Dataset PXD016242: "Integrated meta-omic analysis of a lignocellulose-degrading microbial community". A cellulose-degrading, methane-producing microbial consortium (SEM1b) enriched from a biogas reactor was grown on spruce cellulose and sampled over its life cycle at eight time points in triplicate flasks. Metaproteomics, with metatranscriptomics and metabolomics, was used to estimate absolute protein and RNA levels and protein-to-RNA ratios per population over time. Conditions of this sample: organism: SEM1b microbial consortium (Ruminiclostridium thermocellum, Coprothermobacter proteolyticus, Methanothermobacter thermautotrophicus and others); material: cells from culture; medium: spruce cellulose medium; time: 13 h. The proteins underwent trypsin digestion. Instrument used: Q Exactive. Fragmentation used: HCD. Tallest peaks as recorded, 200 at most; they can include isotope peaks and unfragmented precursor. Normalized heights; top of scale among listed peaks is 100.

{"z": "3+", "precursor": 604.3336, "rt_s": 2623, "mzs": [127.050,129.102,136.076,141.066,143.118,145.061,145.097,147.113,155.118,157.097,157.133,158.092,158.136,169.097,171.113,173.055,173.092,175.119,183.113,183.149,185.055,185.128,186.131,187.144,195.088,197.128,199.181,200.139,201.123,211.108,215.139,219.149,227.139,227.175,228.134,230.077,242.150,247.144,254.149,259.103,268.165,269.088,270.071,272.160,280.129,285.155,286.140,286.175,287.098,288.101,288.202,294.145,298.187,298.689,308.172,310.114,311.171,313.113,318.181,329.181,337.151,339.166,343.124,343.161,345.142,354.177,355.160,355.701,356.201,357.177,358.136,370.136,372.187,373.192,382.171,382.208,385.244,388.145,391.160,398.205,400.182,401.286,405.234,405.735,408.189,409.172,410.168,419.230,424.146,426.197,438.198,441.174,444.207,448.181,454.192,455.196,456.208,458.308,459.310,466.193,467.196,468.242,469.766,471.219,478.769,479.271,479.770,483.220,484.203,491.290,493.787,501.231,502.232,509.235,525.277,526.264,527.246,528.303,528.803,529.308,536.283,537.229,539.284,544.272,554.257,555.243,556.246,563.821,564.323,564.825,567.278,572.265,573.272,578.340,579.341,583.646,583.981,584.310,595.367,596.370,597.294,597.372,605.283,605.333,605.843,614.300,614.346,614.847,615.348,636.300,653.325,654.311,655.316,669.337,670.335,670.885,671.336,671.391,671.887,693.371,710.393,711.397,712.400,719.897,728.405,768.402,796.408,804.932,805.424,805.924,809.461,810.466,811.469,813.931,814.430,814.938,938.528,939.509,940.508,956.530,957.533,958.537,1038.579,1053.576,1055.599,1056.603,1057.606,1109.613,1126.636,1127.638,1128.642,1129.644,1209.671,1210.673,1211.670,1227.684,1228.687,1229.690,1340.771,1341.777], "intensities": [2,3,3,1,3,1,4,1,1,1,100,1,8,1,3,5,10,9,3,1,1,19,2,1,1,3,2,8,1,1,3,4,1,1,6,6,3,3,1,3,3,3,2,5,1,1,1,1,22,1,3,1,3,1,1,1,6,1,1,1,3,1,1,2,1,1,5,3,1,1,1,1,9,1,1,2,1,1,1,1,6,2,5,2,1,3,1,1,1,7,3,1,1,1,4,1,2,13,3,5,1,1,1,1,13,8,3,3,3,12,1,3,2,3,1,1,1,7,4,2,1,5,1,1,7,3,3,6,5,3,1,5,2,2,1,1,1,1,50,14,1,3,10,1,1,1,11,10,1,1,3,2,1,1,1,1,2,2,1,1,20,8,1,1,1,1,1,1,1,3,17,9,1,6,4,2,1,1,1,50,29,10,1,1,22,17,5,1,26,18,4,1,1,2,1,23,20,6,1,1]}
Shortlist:
* AIGDNLTAVFVDHGLLR - 99%
Modifications: none | Chemical formula: C81H131N23O24 | Mass error: +2.9 ppm | Intensity explained: 81% | Bonds covered: 15 of 16 | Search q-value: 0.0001 | Source protein: GMP synthase [glutamine-hydrolyzing] subunit B (guaAB, O26806) | Position in protein: 44-60 | Organism: Methanothermobacter thermautotrophicus | Precursor neutral mass: 1809.979 Da
Matched peaks: internal IG-CO (143.118), internal GD-CO (145.061), internal TA-CO (145.097), a2 (157.133), y1-NH3 (158.092), a2 13C (158.136), internal IG (171.113), internal GD (173.055), internal TA (173.092), y1 (175.119), b2 (185.128), b2 13C (186.131), internal LT-CO (187.144), internal HG (195.088), internal LT-H2O (197.128), internal LL-CO (199.181), internal NL-CO (200.139), internal LT (215.139), internal VF-CO (219.149), internal LL (227.175), internal NL (228.134), internal DN (230.077), b3 (242.150), internal VF (247.144), internal TAV-H2O (254.149), internal LTA-H2O (268.165), internal TAV (272.160), internal IGD (286.140), internal LTA (286.175), internal GDN (287.098), internal GDN 13C (288.101), y2 (288.202), y5(2+) (298.187), y5(2+) 13C (298.689), internal HGL (308.172), internal DHG (310.114), internal AVF (318.181), a4 (329.181), b4-H2O (339.166), internal DNL (343.161), y6(2+) (355.701), y6(2+) 13C (356.201), b4 (357.177), internal LTAV (385.244), internal IGDN (400.182), y3 (401.286), y7(2+) (405.234), y7(2+) 13C (405.735), internal TAVF (419.230), internal DNLT (444.207), b5-NH3 (454.192), b5-NH3 13C (455.196), y4 (458.308), y4 13C (459.310), y8-H2O(2+) (469.766), b5 (471.219), y8(2+) (478.769), y8(2+) 13C (479.271), y8(2+) 13C2 (479.770), y9(2+) (528.303), y9(2+) 13C (528.803), y9(2+) 13C2 (529.308), y10(2+) (563.821), y10(2+) 13C (564.323), y10(2+) 13C2 (564.825), b6-NH3 (567.278), y5-NH3 (578.340), y5-NH3 13C (579.341), y5 (595.367), y5 13C (596.370), y5 13C2 (597.372), y11(2+) (614.346), y11(2+) 13C (614.847), y11(2+) 13C2 (615.348), y12(2+) (670.885), y12(2+) 13C (671.391), y12(2+) 13C2 (671.887), y6-NH3 (693.371), y6 (710.393), y6 13C (711.397), y6 13C2 (712.400), y15-H2O(2+) (804.932), y15-NH3(2+) (805.424), y7 (809.461), y7 13C (810.466), y7 13C2 (811.469), y15(2+) (813.931), y15(2+) 13C (814.430), y15(2+) 13C2 (814.938), y8-H2O (938.528), y8-NH3 (939.509), y8 (956.530), y8 13C (957.533), y8 13C2 (958.537), y9-NH3 (1038.579), y9 (1055.599), y9 13C (1056.603), y9 13C2 (1057.606), y10-NH3 (1109.613), y10 (1126.636), y10 13C (1127.638), y10 13C2 (1128.642), y10 13C3 (1129.644), y11-H2O (1209.671), y11 (1227.684), y11 13C (1228.687), y11 13C2 (1229.690), y12 (1340.771), y12 13C (1341.777)